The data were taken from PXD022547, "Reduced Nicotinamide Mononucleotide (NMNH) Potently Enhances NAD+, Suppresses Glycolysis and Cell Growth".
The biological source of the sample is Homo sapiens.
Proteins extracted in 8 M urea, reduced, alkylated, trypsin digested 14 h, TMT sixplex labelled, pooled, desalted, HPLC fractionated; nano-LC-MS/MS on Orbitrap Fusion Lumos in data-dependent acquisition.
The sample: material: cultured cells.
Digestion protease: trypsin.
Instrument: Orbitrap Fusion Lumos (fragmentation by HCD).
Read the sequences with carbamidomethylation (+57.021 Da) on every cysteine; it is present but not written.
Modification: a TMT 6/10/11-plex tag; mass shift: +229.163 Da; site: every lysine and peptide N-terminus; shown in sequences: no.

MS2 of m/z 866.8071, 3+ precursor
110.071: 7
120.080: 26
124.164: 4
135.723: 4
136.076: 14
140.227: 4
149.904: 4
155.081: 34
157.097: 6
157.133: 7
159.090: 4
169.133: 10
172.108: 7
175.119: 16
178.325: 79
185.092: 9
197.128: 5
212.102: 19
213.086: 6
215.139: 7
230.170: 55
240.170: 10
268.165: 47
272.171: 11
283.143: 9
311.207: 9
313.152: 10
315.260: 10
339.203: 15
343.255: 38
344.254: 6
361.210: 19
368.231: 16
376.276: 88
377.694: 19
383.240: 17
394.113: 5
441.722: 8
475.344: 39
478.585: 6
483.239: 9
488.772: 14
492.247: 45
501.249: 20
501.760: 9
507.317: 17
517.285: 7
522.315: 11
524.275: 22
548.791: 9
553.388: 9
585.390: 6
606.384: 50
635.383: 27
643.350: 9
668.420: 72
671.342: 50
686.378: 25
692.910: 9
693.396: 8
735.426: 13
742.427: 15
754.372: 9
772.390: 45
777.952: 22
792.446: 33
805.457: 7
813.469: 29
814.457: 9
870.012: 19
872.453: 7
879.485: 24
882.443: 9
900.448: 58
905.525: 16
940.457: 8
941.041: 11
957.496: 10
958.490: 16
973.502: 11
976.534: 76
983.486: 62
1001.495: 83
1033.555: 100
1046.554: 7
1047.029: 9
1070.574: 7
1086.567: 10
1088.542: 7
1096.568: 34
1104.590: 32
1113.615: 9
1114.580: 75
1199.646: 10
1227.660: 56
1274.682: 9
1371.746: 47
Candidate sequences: {"MYFTQTLLPGLAGPSGEMVK": "99%"}
Modified residues: only the fixed ones
Molecular formula: C113[13C]8H194N24[15N]2O32S2
Theoretical neutral mass: 2597.4003 Da
Mass error: -0.3 ppm
Matched intensity: 62%
Backbone bonds with an ion: 17 of 19
Protein: DNA mismatch repair protein Mlh1 (MLH1, P40692)
Residues: 342-361
Protein's organism: Homo sapiens
Order not shown by the fragments: P9-L11
Ions assigned:
1033.555,y8+
376.276,y1+
1001.495,b6+
976.534,y7+
1114.580,b7+
983.486,b6-H2O+
900.448,b5+
1227.660,b8+
230.170,whole tag
606.384,y3+
671.342,b3+
1371.746,y12+
268.165,int(LPG)
772.390,b4+
475.344,y2+
1096.568,b7-H2O+
155.081,int(PG)
792.446,y5+
1104.590,y9+
120.080,imm. F
686.378,y12++
879.485,y6+
524.275,b2+
361.210,b1+
339.203,int(PGLA)
136.076,imm. Y
488.772,y7++
735.426,y4+
973.502,a6+
313.152,int(AGPS)
882.443,b5-H2O+
185.092,int(PS)
754.372,b4-H2O+
643.350,a3+
517.285,y8++
872.453,a5+
215.139,int(TL)
157.097,int(PS-CO)
197.128,int(TL-H2O)